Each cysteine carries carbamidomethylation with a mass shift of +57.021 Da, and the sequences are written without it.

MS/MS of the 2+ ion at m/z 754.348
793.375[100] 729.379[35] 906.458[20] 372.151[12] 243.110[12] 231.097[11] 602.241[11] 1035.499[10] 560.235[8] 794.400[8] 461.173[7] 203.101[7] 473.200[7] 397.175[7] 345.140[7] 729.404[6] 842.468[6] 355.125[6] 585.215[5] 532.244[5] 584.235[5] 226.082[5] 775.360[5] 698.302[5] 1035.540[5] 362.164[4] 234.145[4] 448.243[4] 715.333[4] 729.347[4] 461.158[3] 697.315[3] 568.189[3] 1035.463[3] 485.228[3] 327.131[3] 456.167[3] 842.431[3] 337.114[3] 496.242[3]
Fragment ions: y2 +SK 234.145 | y4 +DV 448.243 | y7 +PTM[+15.9949] 793.375 | y8 +I 906.458 | y9 +E 1035.499 | b2 +TE 231.097 | b3 +N 345.140 | b4 +Q 473.200 | b5 +E 602.241 | y7-CH4SO 729.379 | y7-H2O 775.360 | b3-H2O 327.131 | b4-NH3 456.167 | b5-H2O 584.235 | b5-NH3 585.215 | b6-H2O 697.315 | b6-NH3 698.302 | a2 203.101 | internal-NQ 243.110 | internal-ENQ 372.151 | internal-PTM[+15.9949]D 461.173 | internal-PTM[+15.9949]DV 560.235
Call: TENQEIPTM[+15.9949]DVSK (prob. 98%)
Calculated monoisotopic mass: 1506.6872 Da; Intensity explained: 78%; Bond coverage: 7 of 12; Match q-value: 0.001; Precursor neutral mass: 1506.681 Da; Order not fixed by the main ion series: T1-E2, P7-M9, D10-V11, S12-K13

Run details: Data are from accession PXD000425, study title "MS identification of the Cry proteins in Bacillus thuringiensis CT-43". Sampled organism(s): Bacillus thuringiensis. Cry proteins extracted, separated by SDS-PAGE; bands tryptically digested and analysed by LC-MS/MS; spectra searched with Mascot against the strain CT-43 protein database. The sample: strain: CT-43. Protease used: trypsin.